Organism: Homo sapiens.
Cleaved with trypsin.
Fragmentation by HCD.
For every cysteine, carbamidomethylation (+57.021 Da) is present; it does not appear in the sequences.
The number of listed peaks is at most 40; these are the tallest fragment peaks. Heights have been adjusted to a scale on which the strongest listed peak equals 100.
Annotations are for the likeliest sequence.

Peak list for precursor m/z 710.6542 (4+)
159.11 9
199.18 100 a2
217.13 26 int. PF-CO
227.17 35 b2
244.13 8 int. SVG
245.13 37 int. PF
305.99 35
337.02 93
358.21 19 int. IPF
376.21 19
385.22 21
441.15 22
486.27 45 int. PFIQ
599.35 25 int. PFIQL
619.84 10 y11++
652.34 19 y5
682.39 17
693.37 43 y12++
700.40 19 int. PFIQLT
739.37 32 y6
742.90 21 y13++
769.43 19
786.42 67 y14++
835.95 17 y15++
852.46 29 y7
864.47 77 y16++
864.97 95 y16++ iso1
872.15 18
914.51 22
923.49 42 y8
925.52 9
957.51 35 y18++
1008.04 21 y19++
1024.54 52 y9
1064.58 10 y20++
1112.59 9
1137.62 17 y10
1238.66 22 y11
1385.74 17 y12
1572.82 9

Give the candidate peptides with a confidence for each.
LIPFIQLTSVGVSVFTLTALSADRYK - firm, 99%

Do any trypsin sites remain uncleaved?
missed=1; after R24.

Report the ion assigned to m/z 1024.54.
The ion y9 gives the peak at m/z 1024.54; it corresponds to the last 9 residues (TALSADRYK), charge 1+.